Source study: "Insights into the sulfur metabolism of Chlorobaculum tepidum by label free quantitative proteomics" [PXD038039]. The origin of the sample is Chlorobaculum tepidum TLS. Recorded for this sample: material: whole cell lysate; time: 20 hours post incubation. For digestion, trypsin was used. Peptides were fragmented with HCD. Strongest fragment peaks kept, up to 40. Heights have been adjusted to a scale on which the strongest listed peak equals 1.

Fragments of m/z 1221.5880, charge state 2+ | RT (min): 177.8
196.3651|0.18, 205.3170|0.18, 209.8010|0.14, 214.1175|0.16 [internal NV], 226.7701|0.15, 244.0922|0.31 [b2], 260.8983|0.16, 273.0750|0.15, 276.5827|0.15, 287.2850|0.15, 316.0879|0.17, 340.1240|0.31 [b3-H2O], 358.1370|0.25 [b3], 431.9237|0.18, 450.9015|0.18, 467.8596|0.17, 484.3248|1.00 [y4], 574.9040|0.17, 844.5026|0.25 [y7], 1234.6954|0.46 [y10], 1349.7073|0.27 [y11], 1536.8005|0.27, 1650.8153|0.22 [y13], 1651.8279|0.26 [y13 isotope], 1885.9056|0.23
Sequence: ENNVTSFDWDLYNNFVPVIR
Estimated probability: 90%
PTMs: none | Monoisotopic mass: 2441.1652 Da | Precursor mass error: -1.5 ppm | Intensity explained: 57% | Backbone bonds with an ion: 7 of 19 | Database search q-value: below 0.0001 | Protein: BchE/P-methylase family (CT1697, Q8KBT5) | Protein positions: 384-403 | Organism: Chlorobaculum tepidum | Neutral mass: 2441.161 Da